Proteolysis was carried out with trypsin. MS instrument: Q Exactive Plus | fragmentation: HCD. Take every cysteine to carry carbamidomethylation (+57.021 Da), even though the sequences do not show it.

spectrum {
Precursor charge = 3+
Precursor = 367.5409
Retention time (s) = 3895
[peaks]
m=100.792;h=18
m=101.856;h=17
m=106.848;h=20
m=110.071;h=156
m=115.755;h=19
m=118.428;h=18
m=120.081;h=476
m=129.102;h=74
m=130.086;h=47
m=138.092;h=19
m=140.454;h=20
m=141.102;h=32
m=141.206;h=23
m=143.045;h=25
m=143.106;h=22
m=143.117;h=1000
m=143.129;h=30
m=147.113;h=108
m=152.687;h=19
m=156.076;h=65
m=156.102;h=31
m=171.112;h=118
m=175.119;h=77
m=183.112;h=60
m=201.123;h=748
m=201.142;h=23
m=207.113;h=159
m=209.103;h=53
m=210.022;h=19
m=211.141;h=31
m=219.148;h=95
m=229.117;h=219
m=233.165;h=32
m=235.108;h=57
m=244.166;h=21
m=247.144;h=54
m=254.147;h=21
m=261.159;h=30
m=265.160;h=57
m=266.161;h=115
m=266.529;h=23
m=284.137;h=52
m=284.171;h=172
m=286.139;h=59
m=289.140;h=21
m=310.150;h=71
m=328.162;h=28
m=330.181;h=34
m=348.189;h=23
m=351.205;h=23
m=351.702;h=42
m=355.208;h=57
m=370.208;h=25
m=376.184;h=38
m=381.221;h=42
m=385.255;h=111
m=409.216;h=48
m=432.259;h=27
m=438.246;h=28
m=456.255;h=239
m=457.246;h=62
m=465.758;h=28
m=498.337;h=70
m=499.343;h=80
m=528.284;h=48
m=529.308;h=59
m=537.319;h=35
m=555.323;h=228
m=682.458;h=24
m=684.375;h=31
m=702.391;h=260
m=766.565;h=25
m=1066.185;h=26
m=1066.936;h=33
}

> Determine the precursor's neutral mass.
1099.601 Da, found by subtracting 1.00728 from the m/z and multiplying the difference by 3.

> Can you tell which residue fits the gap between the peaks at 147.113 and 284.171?
Difference 137.058, in line with histidine (H) (residue mass 137.059).

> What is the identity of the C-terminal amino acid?
Lysine, written K.

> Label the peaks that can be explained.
[(147.113, "y1"), (284.171, "y2"), (355.208, "y3"), (456.255, "y4"), (555.323, "y5"), (702.391, "y6"), (351.702, "y6 2+"), (465.758, "y8 2+"), (171.112, "b2"), (286.139, "b3"), (129.102, "y1-H2O"), (130.086, "y1-NH3"), (266.161, "y2-H2O"), (438.246, "y4-H2O"), (684.375, "y6-H2O"), (457.246, "y8-NH3 2+"), (528.284, "b5-H2O"), (143.117, "a2"), (183.112, "internal-VT-H2O"), (201.123, "internal-VT"), (209.103, "internal-AH"), (219.148, "internal-FV-CO"), (229.117, "internal-ID"), (233.165, "internal-LF-CO"), (247.144, "internal-FV"), (261.159, "internal-LF"), (310.150, "internal-TAH"), (330.181, "internal-FVT-H2O"), (348.189, "internal-FVT"), (376.184, "internal-DLF"), (409.216, "internal-VTAH"), (110.071, "immonium H"), (120.081, "immonium F")]

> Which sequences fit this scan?
* GIDLFVTAHK - 0.99

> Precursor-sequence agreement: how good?
m/z (calc) = 367.5415; error = -1.6 ppm.